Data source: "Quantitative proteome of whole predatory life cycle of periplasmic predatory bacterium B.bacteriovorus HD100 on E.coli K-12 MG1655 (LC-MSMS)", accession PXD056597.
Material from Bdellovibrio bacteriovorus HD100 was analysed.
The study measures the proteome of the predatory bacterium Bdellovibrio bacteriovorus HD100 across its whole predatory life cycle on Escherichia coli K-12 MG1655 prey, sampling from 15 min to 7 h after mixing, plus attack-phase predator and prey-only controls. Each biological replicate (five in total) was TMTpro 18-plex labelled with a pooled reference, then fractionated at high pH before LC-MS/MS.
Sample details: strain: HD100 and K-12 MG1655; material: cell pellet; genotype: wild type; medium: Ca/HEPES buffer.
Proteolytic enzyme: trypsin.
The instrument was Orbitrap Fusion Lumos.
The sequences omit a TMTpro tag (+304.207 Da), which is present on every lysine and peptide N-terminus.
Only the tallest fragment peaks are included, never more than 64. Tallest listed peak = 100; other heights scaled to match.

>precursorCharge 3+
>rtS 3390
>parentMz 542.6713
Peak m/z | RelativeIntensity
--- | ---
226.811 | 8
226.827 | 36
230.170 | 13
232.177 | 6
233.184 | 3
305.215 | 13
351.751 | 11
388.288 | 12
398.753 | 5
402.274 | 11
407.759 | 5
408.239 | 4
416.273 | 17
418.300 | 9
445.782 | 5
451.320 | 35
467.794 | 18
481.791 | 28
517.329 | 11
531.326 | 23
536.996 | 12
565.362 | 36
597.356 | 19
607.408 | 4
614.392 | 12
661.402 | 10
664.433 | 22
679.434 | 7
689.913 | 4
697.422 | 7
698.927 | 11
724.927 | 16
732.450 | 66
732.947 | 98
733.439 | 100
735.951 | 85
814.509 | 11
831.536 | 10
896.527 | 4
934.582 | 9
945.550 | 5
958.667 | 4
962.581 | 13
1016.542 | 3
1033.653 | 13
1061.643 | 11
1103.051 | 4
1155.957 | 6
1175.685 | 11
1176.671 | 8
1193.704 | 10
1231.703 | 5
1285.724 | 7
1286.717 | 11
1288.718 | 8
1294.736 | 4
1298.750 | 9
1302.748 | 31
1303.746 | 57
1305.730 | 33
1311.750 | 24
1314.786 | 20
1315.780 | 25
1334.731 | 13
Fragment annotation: y1 +K at 451.320, y2 +N at 565.362, y3 +V at 664.433, b5 at 831.536, b5^2 at 416.273, b6 +M at 962.581, b6^2 at 481.791, b7 +V at 1061.643, b7^2 at 531.326, b8 +N at 1175.685, b3-17 at 614.392, b5-17 at 814.509, b5-17^2 at 407.759, b6-17 at 945.550, a6 at 934.582, a7 at 1033.653, precursor-17^3 at 536.996, intact tag at 305.215
Match: RGLVTMVNK
Match confidence: 99%
Modifications: only the fixed ones; Calculated monoisotopic mass: 1624.9944 Da; From protein: Small ribosomal subunit protein uS15 (rpsO, Q6MMS3); Position in protein: 54-62; Protein's organism: Bdellovibrio bacteriovorus; Measured neutral mass: 1624.992 Da; Order not shown by the fragments: R1-T5